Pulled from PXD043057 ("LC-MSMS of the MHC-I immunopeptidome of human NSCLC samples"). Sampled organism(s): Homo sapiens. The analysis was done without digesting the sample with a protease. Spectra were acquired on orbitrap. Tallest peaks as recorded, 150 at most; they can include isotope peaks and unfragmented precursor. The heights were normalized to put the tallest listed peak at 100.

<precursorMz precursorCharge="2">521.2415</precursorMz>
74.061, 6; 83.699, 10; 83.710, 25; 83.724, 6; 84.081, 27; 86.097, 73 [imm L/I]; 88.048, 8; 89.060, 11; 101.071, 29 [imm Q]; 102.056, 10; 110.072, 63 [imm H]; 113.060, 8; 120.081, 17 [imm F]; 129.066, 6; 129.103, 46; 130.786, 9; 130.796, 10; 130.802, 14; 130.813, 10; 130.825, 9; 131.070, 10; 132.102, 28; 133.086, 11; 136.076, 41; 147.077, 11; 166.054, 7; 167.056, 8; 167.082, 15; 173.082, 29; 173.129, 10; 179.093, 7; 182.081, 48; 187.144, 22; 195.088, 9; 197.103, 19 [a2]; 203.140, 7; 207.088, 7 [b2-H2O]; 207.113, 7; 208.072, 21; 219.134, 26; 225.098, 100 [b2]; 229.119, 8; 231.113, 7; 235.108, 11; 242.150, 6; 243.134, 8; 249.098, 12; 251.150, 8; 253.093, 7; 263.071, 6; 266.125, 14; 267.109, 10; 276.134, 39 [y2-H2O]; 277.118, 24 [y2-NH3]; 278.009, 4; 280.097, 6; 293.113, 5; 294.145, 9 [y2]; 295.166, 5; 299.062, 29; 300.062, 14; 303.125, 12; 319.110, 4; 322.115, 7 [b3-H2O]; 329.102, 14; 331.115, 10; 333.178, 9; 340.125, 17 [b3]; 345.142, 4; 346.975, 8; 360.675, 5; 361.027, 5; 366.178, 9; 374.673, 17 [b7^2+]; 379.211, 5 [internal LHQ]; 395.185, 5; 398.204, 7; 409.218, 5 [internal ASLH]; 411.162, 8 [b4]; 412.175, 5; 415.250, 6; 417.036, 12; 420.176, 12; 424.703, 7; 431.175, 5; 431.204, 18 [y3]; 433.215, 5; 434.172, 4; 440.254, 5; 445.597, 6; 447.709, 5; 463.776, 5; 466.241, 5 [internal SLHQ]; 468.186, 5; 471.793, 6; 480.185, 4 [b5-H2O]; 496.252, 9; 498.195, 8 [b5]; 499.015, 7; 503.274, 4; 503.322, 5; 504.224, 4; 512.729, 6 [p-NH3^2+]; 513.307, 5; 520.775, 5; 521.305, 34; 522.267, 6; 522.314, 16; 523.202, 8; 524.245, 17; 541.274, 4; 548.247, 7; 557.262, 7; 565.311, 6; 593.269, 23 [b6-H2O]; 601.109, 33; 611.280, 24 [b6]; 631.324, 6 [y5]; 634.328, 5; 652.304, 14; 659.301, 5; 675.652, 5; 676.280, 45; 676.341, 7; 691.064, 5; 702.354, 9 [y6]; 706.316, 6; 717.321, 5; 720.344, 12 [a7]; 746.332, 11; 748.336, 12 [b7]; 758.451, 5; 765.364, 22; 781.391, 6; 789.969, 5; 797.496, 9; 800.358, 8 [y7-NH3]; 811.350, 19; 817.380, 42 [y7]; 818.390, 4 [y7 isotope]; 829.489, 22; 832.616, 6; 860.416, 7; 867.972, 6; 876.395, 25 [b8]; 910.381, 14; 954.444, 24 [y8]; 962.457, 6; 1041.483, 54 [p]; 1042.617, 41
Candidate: SHDASLHQF (confident)
Formula: C45H64N14O15 | Share of listed intensity explained: 35% | Cleavages seen: 8 of 8 | From protein: Protein WWC2 (WWC2, Q6AWC2) | Residues the ladder does not order: none